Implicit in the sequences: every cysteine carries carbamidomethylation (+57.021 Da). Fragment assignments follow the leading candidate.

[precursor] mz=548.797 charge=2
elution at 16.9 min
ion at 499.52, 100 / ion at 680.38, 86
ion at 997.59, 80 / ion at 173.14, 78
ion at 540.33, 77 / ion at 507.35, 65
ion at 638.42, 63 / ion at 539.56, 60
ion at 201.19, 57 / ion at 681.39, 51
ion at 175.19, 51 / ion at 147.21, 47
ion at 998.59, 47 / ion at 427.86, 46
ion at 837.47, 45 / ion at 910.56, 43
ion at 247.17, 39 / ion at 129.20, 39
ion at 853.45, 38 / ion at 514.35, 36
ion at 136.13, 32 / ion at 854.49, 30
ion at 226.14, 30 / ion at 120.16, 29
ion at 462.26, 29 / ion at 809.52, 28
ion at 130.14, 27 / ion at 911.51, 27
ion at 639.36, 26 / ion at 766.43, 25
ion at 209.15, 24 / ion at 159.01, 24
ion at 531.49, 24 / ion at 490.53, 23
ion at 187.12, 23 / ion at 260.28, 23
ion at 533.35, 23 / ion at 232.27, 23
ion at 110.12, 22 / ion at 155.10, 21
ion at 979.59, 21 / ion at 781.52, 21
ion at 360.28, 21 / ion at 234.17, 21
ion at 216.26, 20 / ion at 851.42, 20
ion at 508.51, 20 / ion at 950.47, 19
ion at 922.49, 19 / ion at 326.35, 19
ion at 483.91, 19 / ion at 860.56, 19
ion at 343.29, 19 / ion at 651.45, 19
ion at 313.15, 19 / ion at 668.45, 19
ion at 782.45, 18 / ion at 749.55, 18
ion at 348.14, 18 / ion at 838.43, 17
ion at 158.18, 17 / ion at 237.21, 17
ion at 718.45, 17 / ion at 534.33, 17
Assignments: y(1)-H2O (129.20), y(1) (147.21), b(2) (187.12), y(2) (260.28), y(8)++ (499.52), precursor-H2O++ (539.56), y(4) (540.33), y(5) (668.45), y(6) (781.52), b(7) (837.47), b(7) 13C (838.43), y(7) (910.56), y(7) 13C (911.51), b(8) (950.47), y(8)-H2O (979.59), y(8) (997.59), y(8) 13C (998.59)
Assignment: VSELKEELK and a sodium ion in place of a proton (+21.982 Da), position not fixed by the fragments 90%
Taxon: Homo sapiens

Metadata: Taxonomy: Homo sapiens. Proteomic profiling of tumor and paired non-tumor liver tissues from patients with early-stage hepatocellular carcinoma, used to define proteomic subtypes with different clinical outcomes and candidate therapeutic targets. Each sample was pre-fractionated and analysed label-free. Tissue lysed in T-PER, FASP tryptic digestion, high-pH reversed-phase tip fractionation into 6 fractions; nanoLC (C18, 78 min gradient) on Orbitrap Fusion, label-free DDA with HCD and ion-trap MS2. The protease used was trypsin. Which instrument and fragmentation? Orbitrap Fusion and HCD. Expect fragment mass errors of up to 0.5 m/z.